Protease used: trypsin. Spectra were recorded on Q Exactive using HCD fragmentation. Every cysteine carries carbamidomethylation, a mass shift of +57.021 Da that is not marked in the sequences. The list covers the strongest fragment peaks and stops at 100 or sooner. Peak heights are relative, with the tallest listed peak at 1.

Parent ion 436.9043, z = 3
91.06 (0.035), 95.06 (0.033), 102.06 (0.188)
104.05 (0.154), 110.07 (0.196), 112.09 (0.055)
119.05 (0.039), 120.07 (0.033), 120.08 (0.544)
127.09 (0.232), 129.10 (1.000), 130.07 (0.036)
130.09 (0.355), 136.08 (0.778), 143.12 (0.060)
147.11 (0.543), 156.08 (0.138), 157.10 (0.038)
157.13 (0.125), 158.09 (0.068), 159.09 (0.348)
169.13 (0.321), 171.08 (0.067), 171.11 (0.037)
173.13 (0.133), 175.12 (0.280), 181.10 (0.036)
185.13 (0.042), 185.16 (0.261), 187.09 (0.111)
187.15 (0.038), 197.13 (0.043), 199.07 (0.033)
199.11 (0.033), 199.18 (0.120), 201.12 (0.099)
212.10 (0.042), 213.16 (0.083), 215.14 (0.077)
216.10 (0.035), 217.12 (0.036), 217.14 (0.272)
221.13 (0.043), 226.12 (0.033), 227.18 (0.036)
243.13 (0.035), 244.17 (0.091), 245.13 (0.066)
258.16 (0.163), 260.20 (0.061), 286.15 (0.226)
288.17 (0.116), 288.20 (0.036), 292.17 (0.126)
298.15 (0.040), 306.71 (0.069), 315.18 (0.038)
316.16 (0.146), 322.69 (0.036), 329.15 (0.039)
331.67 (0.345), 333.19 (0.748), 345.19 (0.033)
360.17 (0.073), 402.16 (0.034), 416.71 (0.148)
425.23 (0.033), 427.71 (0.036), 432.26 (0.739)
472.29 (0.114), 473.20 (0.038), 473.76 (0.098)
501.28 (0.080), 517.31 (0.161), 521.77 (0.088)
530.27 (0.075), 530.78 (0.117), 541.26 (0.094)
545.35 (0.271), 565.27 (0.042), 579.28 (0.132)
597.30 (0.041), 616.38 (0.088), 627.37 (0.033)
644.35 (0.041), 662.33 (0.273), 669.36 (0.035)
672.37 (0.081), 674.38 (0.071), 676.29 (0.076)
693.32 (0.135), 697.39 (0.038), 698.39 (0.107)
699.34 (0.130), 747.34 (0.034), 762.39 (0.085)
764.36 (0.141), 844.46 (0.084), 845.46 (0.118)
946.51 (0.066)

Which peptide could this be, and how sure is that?
- YKASENAIVWK [confident]

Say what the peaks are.
102.06 is Imm-E; 129.10 is y1-18; 130.09 is y1-17; 136.08 is Imm-Y; 147.11 is y1; 159.09 is Imm-W; 292.17 is b2; 315.18 is y2-18; 316.16 is y2-17; 333.19 is y2; 345.19 is b3-18; 402.16 is internal-ASEN; 432.26 is y3; 473.76 is y8^2+; 545.35 is y4; 579.28 is b5; 616.38 is y5; 676.29 is b6-17; 693.32 is b6; 747.34 is b7-17; 764.36 is b7; 946.51 is y8

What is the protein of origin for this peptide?
AP-2 complex subunit mu (AP2M1, Q96CW1, Homo sapiens), residues 344 to 354; it is shared, with other genes numbering 1.

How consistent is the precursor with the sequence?
The theoretical value, m/z 436.9031, yields a relative error of +2.8 ppm.

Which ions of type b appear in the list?
b2, b5, b6 and b7.

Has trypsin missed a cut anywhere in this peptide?
The sequence shows 1: after K2.